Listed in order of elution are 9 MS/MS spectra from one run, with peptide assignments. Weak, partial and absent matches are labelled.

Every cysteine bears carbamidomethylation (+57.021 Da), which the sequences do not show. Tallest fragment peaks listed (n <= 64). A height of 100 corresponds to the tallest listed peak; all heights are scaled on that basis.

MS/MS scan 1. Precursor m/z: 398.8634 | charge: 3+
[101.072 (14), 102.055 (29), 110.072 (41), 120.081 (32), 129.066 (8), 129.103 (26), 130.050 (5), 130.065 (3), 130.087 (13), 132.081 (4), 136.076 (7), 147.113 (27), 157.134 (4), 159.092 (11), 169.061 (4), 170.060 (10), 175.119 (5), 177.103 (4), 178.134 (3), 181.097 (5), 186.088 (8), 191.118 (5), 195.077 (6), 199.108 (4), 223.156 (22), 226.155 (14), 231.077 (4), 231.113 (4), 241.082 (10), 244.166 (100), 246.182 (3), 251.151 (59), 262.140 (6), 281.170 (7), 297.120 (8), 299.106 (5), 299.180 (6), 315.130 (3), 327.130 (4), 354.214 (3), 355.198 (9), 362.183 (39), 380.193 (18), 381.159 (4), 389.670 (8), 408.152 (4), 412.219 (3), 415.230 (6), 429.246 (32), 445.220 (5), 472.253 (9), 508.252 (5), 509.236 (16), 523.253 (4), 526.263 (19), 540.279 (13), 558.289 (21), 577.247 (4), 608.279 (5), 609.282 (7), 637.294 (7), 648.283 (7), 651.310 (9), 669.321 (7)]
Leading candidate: HLEQ(deam)QEGQPK (prob. 70%) / HLEQQ(deam)EGQPK (prob. 30%)
The site of the modification is ambiguous.
Protein: Involucrin (IVL, P07476); Position in protein: 315-324; Precursor neutral mass: 1193.568 Da
Peak assignments (first sequence): 101.07 immonium Q | 102.06 immonium E | 110.07 immonium H | 129.10 y1-H2O | 130.09 y1-NH3 | 147.11 y1 | 186.09 internal-GQ | 223.16 a2 | 226.16 y2-H2O | 244.17 y2 | 251.15 b2 | 297.12 internal-QEG-H2O | 315.13 internal-QEG | 354.21 y3-H2O | 355.20 y3-NH3 | 362.18 b3-H2O | 380.19 b3 | 412.22 y4-NH3 | 429.25 y4 | 509.24 b4 | 540.28 y5-H2O | 558.29 y5 | 637.29 b5 | 669.32 y6-NH3

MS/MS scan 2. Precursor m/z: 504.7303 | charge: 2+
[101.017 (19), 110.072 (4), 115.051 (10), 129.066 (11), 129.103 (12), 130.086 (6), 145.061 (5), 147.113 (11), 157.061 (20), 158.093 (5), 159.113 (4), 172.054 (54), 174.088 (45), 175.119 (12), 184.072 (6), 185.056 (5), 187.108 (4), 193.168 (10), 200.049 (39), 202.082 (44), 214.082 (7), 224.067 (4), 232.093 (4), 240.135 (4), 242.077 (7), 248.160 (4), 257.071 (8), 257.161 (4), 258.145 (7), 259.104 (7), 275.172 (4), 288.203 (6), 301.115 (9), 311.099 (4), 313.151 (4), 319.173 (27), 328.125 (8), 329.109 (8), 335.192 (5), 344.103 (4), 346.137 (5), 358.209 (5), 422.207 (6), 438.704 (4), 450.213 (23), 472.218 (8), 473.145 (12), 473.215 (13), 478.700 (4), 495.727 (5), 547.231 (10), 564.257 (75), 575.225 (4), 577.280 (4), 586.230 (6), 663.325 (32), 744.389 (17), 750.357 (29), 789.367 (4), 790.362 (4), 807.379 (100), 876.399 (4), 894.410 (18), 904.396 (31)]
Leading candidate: NSGSVNMGSR (prob. 99%)
Protein: Keratin, type I cytoskeletal 24 (KRT24, Q2M2I5); Position in protein: 465-474; Precursor neutral mass: 1007.446 Da; Order not fixed by the main ion series: G8-S9
Peak assignments: 145.06 internal-SG | 158.09 y1-NH3 | 159.11 internal-SV-CO | 174.09 a2 | 175.12 y1 | 184.07 b2-H2O | 185.06 b2-NH3 | 187.11 internal-SV | 202.08 b2 | 214.08 internal-SGS-H2O | 232.09 internal-SGS | 242.08 b3-NH3 | 259.10 b3 | 319.17 y3 | 328.13 b4-H2O | 329.11 b4-NH3 | 346.14 b4 | 438.70 y9-H2O²⁺ | 450.21 y4 | 495.73 precursor-H2O²⁺ | 547.23 y5-NH3 | 564.26 y5 | 663.33 y6 | 750.36 y7 | 789.37 y8-H2O | 807.38 y8 | 876.40 y9-H2O | 894.41 y9

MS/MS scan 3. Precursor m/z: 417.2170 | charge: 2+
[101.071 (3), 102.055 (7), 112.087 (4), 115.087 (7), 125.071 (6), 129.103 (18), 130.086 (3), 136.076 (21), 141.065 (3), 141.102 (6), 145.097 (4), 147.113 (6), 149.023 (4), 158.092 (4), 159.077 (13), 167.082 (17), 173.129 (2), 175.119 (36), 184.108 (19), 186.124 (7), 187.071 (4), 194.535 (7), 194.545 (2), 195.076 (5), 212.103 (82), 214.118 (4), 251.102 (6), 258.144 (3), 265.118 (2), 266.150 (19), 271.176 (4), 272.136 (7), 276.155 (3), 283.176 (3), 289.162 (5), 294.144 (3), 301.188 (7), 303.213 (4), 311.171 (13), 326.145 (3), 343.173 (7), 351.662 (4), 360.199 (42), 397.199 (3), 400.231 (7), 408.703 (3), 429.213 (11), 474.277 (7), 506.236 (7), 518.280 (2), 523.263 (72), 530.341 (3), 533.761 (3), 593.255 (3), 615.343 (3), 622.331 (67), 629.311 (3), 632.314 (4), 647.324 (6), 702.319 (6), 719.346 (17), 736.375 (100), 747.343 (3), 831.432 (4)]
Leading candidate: PNVYANR (prob. 99%)
Protein: Protein-glutamine gamma-glutamyltransferase K (TGM1, P22735); Position in protein: 567-573; Precursor neutral mass: 832.419 Da; Order not fixed by the main ion series: none
Peak assignments: 112.09 immonium R-NH3 | 136.08 immonium Y | 158.09 y1-NH3 | 175.12 y1 | 184.11 a2 | 186.12 internal-NV-CO | 195.08 b2-NH3 | 212.10 b2 | 214.12 internal-NV | 272.14 y2-NH3 | 283.18 a3 | 289.16 y2 | 294.14 b3-NH3 | 311.17 b3 | 343.17 y3-NH3 | 360.20 y3 | 408.70 precursor-NH3²⁺ | 506.24 y4-NH3 | 523.26 y4 | 622.33 y5 | 719.35 y6-NH3 | 736.38 y6

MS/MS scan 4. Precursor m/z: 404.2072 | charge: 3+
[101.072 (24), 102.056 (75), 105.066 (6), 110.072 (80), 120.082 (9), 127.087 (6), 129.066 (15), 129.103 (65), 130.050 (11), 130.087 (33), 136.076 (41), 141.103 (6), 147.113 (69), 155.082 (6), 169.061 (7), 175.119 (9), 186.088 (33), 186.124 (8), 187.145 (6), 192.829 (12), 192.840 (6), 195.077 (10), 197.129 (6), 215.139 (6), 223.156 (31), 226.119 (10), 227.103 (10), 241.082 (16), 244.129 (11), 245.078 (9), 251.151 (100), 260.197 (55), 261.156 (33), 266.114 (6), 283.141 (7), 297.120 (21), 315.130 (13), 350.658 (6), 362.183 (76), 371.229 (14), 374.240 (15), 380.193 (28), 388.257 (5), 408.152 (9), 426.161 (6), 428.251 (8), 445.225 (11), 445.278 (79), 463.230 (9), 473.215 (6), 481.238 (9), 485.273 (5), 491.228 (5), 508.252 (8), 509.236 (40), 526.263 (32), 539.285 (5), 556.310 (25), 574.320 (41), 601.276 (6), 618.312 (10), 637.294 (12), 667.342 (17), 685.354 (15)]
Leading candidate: HLEEQEGQLK (prob. 65%) / HLEQ(deam)QEGQLK (prob. 20%) / other (prob. 15%)
Precursor neutral mass: 1209.600 Da
Peak assignments (first sequence): 101.07 immonium Q | 102.06 immonium E | 110.07 immonium H | 129.10 y1-H2O | 130.09 y1-NH3 | 147.11 y1 | 186.09 internal-GQ | 223.16 a2 | 251.15 b2 | 260.20 y2 | 297.12 internal-QEG-H2O | 315.13 internal-QEG | 362.18 b3-H2O | 371.23 y3-NH3 | 380.19 b3 | 388.26 y3 | 428.25 y4-NH3 | 445.28 y4 | 481.24 a4 | 491.23 b4-H2O | 509.24 b4 | 556.31 y5-H2O | 574.32 y5 | 637.29 b5 | 685.35 y6-NH3

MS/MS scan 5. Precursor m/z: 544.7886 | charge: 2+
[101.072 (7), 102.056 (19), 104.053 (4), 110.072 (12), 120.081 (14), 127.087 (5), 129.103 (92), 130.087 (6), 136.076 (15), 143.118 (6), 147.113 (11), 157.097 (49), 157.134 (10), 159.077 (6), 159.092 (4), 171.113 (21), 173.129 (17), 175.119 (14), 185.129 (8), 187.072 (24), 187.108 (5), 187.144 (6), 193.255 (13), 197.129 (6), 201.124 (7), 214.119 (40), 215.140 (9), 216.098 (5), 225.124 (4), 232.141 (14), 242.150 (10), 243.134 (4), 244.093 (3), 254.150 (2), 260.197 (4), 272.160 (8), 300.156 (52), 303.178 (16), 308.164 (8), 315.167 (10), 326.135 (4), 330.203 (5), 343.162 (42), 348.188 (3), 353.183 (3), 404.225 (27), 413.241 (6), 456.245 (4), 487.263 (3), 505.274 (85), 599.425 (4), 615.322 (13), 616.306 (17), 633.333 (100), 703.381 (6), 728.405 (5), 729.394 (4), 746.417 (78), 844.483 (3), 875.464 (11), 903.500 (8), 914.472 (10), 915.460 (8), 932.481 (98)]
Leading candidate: (carb)-LGELQTTAGR (prob. 99%)
Precursor neutral mass: 1087.563 Da; Order not fixed by the main ion series: none
Peak assignments: 101.07 immonium Q | 102.06 immonium E | 129.10 a1 | 157.10 b1 | 159.08 internal-GE-CO | 175.12 y1 | 187.07 internal-GE | 214.12 b2 | 215.14 internal-EL-CO | 225.12 internal-EL-H2O | 232.14 y2 | 242.15 internal-LQ | 243.13 internal-EL | 300.16 internal-GEL | 303.18 y3 | 308.16 y6-H2O²⁺ | 315.17 a3 | 343.16 b3 | 404.23 y4 | 456.25 b4 | 487.26 y5-H2O | 505.27 y5 | 615.32 y6-H2O | 616.31 y6-NH3 | 633.33 y6 | 728.41 y7-H2O | 729.39 y7-NH3 | 746.42 y7 | 875.46 y8 | 915.46 y9-NH3 | 932.48 y9

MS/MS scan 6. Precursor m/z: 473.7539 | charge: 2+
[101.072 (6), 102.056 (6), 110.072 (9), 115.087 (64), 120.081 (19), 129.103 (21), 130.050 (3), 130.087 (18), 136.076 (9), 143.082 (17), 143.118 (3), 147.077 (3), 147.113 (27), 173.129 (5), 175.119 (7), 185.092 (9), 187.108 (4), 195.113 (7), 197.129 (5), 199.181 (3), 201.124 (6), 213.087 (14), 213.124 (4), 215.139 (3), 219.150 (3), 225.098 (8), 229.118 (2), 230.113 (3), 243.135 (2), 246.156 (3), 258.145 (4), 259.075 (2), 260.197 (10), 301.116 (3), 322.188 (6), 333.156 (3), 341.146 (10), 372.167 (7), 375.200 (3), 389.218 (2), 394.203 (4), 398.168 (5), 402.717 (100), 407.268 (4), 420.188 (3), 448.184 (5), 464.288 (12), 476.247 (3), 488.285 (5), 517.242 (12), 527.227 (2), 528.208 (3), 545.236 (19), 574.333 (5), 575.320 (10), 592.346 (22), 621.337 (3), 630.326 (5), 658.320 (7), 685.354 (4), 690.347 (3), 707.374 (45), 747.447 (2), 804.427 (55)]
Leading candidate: (carb)-VPDQGFIK (prob. 99%)
Protein: Small proline-rich protein 3 (SPRR3, Q9UBC9); Position in protein: 117-124; Precursor neutral mass: 945.493 Da; Order not fixed by the main ion series: none
Peak assignments: 101.07 immonium Q | 115.09 a1 | 120.08 immonium F | 129.10 y1-H2O | 130.09 y1-NH3 | 143.08 b1 | 147.11 y1 | 185.09 internal-PD-CO | 213.09 internal-PD | 260.20 y2 | 301.12 internal-DQG | 333.16 internal-QGF | 341.15 internal-PDQ | 394.20 y7-NH3²⁺ | 398.17 internal-PDQG | 402.72 y7²⁺ | 407.27 y3 | 448.18 internal-DQGF | 464.29 y4 | 545.24 internal-PDQGF | 575.32 y5-NH3 | 592.35 y5 | 658.32 internal-PDQGFI | 690.35 y6-NH3 | 707.37 y6 | 804.43 y7

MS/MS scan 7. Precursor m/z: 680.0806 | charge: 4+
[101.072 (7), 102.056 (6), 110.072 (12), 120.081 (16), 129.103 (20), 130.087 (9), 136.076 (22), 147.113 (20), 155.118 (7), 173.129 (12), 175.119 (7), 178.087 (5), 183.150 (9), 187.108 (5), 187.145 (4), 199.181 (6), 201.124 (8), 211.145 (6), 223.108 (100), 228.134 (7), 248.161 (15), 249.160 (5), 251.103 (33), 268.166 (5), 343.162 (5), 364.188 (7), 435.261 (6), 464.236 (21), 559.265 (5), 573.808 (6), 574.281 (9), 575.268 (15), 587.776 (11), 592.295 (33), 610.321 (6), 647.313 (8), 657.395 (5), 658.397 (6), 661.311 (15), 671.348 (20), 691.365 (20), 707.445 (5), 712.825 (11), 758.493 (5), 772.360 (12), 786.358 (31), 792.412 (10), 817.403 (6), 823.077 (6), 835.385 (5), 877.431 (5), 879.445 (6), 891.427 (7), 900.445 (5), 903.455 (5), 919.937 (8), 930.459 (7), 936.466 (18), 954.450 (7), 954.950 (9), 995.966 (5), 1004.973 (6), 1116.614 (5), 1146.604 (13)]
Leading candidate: SYLMNHLAGQN(deam)HGFPLGSTVQSETK (prob. 60%) / SYLMNHLAGQ(deam)NHGFPLGSTVQSETK (prob. 30%) / SYLMN(deam)HLAGQNHGFPLGSTVQSETK (prob. 10%)
The site of the modification is ambiguous.
Protein: Guanylate-binding protein 6 (GBP6, Q6ZN66); Position in protein: 52-76; Precursor neutral mass: 2716.293 Da
Peak assignments (first sequence): 101.07 immonium Q | 102.06 immonium E | 110.07 immonium H | 120.08 immonium F | 129.10 y1-H2O | 130.09 y1-NH3 | 136.08 immonium Y | 147.11 y1 | 173.13 internal-TV-CO | 183.15 internal-PL-CO | 201.12 internal-TV | 211.15 internal-PL | 223.11 a2 | 228.13 internal-VQ | 248.16 y2 | 251.10 b2 | 268.17 internal-PLG | 364.19 b3 | 464.24 y4 | 573.81 y11²⁺ | 574.28 y5-H2O | 575.27 y5-NH3 | 592.30 y5 | 691.37 y6 | 712.83 b13²⁺ | 786.36 b14²⁺ | 792.41 y7 | 823.08 y23³⁺ | 877.43 y24³⁺ | 879.45 y8 | 891.43 b16²⁺ | 919.94 b17²⁺ | 930.46 b8 | 936.47 y9 | 954.45 b18-H2O²⁺ | 954.95 b18-NH3²⁺ | 1004.97 b19-H2O²⁺ | 1146.60 y11

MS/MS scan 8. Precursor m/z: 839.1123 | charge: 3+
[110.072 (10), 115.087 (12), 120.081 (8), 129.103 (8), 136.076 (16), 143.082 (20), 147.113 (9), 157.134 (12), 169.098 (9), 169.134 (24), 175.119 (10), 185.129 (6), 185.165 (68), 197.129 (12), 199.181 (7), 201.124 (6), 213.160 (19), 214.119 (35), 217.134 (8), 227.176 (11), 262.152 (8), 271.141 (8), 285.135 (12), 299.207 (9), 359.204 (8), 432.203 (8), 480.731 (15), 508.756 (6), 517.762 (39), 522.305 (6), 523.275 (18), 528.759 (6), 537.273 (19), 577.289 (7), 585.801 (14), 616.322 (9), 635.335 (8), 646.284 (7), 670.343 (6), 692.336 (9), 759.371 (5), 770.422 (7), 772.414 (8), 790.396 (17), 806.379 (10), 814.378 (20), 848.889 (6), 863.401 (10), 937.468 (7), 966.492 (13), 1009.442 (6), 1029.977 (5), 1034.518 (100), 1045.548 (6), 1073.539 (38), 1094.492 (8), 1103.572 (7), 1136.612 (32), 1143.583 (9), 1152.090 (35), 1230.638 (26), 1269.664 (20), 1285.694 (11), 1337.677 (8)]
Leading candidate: VIPSQEHLNGPLPVPFTN(deam)GEIQK (prob. 70%) / VIPSQEHLNGPLPVPFTNGEIQ(deam)K (prob. 15%)
The site of the modification is ambiguous.
Protein: Na(+)/H(+) exchange regulatory cofactor NHE-RF1 (NHERF1, O14745); Position in protein: 244-266; Precursor neutral mass: 2514.315 Da
Peak assignments (first sequence): 110.07 immonium H | 120.08 immonium F | 129.10 y1-H2O | 147.11 y1 | 185.17 a2 | 213.16 b2 | 508.76 y9-H2O²⁺ | 517.76 y9²⁺ | 692.34 internal-PSQEHL | 790.40 y7 | 937.47 y8 | 1034.52 y9 | 1103.57 y20²⁺ | 1143.58 y21-NH3²⁺ | 1152.09 y21²⁺ | 1230.64 y11 | 1285.69 b12

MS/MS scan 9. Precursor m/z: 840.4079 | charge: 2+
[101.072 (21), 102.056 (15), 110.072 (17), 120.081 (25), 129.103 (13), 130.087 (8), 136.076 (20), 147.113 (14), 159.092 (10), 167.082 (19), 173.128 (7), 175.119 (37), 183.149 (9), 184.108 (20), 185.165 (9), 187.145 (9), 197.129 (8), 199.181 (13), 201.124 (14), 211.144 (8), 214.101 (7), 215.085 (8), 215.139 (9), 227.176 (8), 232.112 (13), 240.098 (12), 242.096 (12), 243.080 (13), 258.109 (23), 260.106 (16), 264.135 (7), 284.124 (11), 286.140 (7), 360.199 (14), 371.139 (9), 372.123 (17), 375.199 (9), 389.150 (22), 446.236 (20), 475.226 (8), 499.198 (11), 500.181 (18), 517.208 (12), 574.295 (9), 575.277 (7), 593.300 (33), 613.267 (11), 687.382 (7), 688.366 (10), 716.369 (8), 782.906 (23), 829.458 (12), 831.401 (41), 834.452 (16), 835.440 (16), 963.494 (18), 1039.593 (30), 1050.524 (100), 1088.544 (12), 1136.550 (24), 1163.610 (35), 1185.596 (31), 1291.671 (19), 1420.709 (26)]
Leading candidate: QMEQISQ(deam)FLQAAER (prob. 70%) / QMEQISQFLQ(deam)AAER (prob. 25%)
The site of the modification is ambiguous.
Protein: Transgelin-2 (TAGLN2, P37802); Position in protein: 89-102; Precursor neutral mass: 1678.801 Da
Peak assignments (first sequence): 101.07 a1 | 102.06 immonium E | 120.08 immonium F | 173.13 internal-IS-CO | 175.12 y1 | 201.12 internal-IS | 232.11 a2 | 240.10 internal-EQ-H2O | 242.10 b2-H2O | 243.08 b2-NH3 | 258.11 internal-EQ | 260.11 b2 | 371.14 b3-H2O | 372.12 b3-NH3 | 375.20 y3 | 389.15 b3 | 446.24 y4 | 499.20 b4-H2O | 500.18 b4-NH3 | 517.21 b4 | 574.30 y5 | 613.27 b5-NH3 | 687.38 y6 | 831.40 precursor-H2O²⁺ | 834.45 y7 | 963.49 y8 | 1050.52 y9 | 1163.61 y10 | 1291.67 y11 | 1420.71 y12

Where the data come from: The sample was obtained from Homo sapiens. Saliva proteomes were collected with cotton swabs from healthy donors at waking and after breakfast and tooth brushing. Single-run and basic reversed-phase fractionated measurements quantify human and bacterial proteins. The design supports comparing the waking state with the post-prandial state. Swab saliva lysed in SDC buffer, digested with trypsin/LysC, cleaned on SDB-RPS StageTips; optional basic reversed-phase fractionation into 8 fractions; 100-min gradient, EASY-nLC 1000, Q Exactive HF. Protease for the digest: trypsin. Fragmentation = HCD.